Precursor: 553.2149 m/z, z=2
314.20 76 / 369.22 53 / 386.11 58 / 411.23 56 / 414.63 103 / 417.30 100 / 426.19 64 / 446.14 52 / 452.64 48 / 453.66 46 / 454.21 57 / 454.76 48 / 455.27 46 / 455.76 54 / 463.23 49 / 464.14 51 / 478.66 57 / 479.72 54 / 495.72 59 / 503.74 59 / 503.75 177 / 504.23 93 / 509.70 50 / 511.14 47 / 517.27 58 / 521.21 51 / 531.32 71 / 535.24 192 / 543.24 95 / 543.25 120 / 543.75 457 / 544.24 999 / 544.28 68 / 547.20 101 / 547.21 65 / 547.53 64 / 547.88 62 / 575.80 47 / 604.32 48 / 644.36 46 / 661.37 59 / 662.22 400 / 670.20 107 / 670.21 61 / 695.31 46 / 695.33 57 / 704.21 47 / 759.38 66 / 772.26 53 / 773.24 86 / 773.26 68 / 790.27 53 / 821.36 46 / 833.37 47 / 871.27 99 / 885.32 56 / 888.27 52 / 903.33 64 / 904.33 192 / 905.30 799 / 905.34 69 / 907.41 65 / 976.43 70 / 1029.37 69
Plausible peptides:
1) SIDQDY[Phospho]ER (confident)
PTMs: phosphorylation on Y6; Monoisotopic mass: 1104.4125 Da; Precursor error: +2.5 ppm; Matched intensity: 25%; Backbone bonds with an ion: 5 of 7; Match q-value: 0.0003; Source protein: Tight junction protein 2 (TJP2, Q9UDY2); Taxon: Homo sapiens; Neutral mass: 1104.415 Da; Order not shown by the fragments: Y6-R8
Annotation: [(547.20, "y(3)"), (662.22, "y(4)"), (790.27, "y(5)"), (905.30, "y(6)"), (509.70, "y(7)++"), (772.26, "y(5)-H2O"), (773.24, "y(5)-NH3"), (888.27, "y(6)-NH3"), (504.23, "precursor-H3PO4++")]

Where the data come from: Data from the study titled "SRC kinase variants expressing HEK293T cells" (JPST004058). The sample was obtained from Homo sapiens. The sample: strain: HEK293T; material: cell lysate; extract: TiO2 phosphopeptide enrichment. Enzyme used for proteolysis: trypsin.